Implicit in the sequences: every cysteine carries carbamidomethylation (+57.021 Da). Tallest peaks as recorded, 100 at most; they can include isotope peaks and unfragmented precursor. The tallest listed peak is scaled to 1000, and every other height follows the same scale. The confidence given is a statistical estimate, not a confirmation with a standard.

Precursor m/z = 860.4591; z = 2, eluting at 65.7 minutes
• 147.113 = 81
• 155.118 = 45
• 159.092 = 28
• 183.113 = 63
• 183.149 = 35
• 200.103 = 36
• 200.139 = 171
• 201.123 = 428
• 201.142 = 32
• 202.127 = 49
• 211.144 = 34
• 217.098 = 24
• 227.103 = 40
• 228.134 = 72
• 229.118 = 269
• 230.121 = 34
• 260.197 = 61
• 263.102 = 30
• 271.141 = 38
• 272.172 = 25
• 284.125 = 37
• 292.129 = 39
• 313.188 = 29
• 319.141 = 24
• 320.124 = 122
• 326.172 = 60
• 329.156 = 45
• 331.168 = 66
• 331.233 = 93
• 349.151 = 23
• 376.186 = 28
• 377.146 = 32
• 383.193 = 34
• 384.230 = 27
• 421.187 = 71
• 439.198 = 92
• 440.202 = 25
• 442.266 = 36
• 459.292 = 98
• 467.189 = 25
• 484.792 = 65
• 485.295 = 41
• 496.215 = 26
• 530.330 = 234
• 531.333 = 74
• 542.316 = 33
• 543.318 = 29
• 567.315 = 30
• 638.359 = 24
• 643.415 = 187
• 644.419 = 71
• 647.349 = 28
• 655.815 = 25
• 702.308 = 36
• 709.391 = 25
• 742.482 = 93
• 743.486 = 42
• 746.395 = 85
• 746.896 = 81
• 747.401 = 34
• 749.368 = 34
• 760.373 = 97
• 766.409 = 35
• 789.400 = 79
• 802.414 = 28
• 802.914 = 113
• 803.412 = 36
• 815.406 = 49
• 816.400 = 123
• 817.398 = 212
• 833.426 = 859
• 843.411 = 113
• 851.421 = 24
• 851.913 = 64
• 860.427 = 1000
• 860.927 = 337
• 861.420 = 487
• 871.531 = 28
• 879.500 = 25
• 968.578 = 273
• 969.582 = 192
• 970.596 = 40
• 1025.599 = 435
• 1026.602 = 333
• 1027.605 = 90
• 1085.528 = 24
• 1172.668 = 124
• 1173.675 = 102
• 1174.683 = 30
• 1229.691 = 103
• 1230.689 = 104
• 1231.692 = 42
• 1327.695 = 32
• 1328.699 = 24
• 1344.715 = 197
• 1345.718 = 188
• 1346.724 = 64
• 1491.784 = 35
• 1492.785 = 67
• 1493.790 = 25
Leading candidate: N[+0.9840]IFN[+0.9840]GFGPEVIAQALK
How sure: 0.95
Modified residues: deamidation on N1 and deamidation on N4 | Molecular formula: C80H122N18O24 | Precursor error: +9.1 ppm | Matched intensity: 50% | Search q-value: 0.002 | Measured neutral mass: 1718.904 Da
Fragment matches:
1025.599: y10
201.123: a2
1026.602: y10 iso1
968.578: y9
229.118: b2
530.330: y5
1344.715: y13
969.582: y9 iso1
1345.718: y13 iso1
643.415: y6
1172.668: y11
320.124: int(FN[+0.9840]G)
1230.689: y12 iso1
1229.691: y12
1173.675: y11 iso1
459.292: y4
331.233: y3
742.482: y7
1027.605: y10 iso2
746.395: y14^2+
147.113: y1
746.896: y14^2+ iso1
531.333: y5 iso1
644.419: y6 iso1
484.792: y9^2+
1346.724: y13 iso2
260.197: y2
326.172: int(PEV)
202.127: a2 iso1
743.486: y7 iso1
1231.692: y12 iso2
485.295: y9^2+ iso1
227.103: int(PE)
271.141: int(AQA)
284.125: int(GPE)
442.266: y4-NH3
200.103: int(AQ)
1491.784: y14
747.401: y14^2+ iso2
383.193: int(GPEV)
230.121: b2 iso1
377.146: int(N[+0.9840]GFG)
1327.695: y13-NH3
1174.683: y11 iso2
263.102: int(FN[+0.9840])
313.188: int(IAQ)
376.186: b3
871.531: y8
467.189: int(FN[+0.9840]GF)
1328.699: y13-NH3 iso1

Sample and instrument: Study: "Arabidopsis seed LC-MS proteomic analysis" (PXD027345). Source organism: Arabidopsis thaliana. Experimental condition: strain: Columbia-0; material: germinating seeds; genotype: wild type; extract: total protein, chloroform/methanol precipitation, tryptic digest. Proteins were subjected to digestion with trypsin. Tandem mass spectra were obtained on Q Exactive HF by means of HCD fragmentation.